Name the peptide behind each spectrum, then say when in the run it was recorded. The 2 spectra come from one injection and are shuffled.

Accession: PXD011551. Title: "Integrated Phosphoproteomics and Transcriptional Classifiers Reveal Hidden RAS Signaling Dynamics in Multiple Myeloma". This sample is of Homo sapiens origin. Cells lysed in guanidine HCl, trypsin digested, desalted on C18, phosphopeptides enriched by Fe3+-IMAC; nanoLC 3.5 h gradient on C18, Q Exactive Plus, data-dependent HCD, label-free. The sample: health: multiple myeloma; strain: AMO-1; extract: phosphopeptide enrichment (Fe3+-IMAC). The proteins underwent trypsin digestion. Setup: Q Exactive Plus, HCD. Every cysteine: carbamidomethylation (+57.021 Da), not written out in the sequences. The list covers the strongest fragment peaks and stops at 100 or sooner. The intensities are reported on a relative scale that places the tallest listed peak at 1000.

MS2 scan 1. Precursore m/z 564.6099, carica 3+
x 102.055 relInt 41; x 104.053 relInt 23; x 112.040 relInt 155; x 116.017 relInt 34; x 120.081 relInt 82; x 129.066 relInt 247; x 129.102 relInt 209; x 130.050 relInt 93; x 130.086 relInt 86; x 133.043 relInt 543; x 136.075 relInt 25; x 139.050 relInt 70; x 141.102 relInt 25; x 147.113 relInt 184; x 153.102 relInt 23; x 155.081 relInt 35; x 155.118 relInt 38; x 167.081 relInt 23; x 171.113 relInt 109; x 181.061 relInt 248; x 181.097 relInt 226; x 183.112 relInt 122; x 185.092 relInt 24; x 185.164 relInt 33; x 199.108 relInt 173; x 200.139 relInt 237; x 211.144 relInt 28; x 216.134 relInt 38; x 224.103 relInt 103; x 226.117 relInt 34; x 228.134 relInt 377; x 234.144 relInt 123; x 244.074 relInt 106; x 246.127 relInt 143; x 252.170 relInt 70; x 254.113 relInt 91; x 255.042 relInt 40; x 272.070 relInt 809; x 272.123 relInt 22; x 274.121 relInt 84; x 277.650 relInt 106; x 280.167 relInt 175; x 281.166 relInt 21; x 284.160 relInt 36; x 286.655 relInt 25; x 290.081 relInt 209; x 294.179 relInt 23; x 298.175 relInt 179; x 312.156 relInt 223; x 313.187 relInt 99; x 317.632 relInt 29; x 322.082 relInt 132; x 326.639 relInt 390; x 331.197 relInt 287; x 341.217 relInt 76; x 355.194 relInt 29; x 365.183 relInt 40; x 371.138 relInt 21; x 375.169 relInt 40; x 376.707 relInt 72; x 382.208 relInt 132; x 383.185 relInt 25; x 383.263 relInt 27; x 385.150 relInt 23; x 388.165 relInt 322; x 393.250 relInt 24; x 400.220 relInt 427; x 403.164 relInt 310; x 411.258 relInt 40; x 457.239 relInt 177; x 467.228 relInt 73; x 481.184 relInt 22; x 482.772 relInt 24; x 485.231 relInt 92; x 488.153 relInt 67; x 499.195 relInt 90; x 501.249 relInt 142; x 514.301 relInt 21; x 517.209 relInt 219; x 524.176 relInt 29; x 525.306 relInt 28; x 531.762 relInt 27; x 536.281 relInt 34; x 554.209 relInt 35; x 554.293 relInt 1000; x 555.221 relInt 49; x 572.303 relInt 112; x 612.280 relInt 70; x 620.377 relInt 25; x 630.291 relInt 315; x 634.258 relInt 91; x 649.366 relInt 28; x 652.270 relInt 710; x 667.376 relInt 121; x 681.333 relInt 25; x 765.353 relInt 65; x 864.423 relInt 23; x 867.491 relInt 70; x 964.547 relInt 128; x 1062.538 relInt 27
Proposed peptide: [+42.0106]-SCINLPTVLPGS[+79.9663]PSK
Chance of being right: 0.99
Peak annotations:
a1: 102.055
y1-18: 129.102
b1: 130.050
y1-17: 130.086
imm(C(cam)): 133.043
y1: 147.113
int PG: 155.081
int PS-18: 167.081
int PT-28: 171.113
int PT-18: 181.097
int PS: 185.092
int PT: 199.108
int IN-28: 200.139
int LP: 211.144
y2-18: 216.134
int IN: 228.134
y2: 234.144
int CI-28: 246.127
b2-18: 272.070
int CI: 274.121
y6-98^2: 277.650
int PTV-18: 280.167
b2: 290.081
int PTV: 298.175
y3-18: 313.187
y6-18^2: 317.632
int PGS[+79.9663]: 322.082
y6^2: 326.639
y3: 331.197
int INL: 341.217
a3: 375.169
b3-18: 385.150
int CIN: 388.165
y4-98: 400.220
b3: 403.164
int LPTV: 411.258
y5-98: 457.239
y10-98^2: 482.772
b4-18: 499.195
int CINL: 501.249
b4: 517.209
y10^2: 531.762
y6-98: 554.293
y5: 555.221
b5-18: 612.280
b5: 630.291
y6-18: 634.258
y6: 652.270
y7-98: 667.376
y7: 765.353
y8: 864.423
y9-98: 867.491
y10-98: 964.547
Elution time: 207.1 minutes

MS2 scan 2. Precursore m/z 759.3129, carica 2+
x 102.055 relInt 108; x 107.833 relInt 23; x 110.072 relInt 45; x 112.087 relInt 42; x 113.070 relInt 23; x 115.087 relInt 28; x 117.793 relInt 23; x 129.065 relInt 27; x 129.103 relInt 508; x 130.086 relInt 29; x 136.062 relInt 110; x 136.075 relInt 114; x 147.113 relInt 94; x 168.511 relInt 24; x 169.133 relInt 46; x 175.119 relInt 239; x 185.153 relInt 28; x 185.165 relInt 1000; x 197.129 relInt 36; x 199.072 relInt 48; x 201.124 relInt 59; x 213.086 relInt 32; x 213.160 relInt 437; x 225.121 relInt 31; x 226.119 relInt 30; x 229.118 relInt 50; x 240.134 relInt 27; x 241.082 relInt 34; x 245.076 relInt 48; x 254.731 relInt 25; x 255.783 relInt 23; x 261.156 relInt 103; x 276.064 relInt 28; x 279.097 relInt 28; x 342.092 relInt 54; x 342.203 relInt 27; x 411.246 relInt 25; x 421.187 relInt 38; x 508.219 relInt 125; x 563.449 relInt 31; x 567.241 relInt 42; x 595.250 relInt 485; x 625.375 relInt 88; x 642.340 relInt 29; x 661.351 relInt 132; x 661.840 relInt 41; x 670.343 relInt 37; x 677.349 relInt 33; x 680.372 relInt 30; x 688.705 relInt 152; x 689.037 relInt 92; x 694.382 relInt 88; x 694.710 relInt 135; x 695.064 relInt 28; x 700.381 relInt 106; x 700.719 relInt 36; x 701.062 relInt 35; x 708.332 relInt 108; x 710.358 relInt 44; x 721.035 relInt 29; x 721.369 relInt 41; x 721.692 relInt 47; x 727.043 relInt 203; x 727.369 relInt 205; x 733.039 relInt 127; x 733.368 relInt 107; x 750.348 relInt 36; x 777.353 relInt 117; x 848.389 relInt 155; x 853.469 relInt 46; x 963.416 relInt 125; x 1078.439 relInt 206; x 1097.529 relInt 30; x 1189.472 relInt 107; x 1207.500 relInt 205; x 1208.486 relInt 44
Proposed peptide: IVEDDAS[+79.9663]ISSCNK
Chance of being right: 0.99
Peak annotations:
imm(E): 102.055
y1-18: 129.103
y1-17: 130.086
y1: 147.113
a2: 185.165
int IS: 201.124
b2: 213.160
int VE: 229.118
int ED: 245.076
y2: 261.156
b3: 342.203
y3: 421.187
y4: 508.219
y5: 595.250
y6: 708.332
y7-98: 777.353
y8-98: 848.389
y9-98: 963.416
y10-98: 1078.439
y11-98: 1207.500
Elution time: 88.9 minutes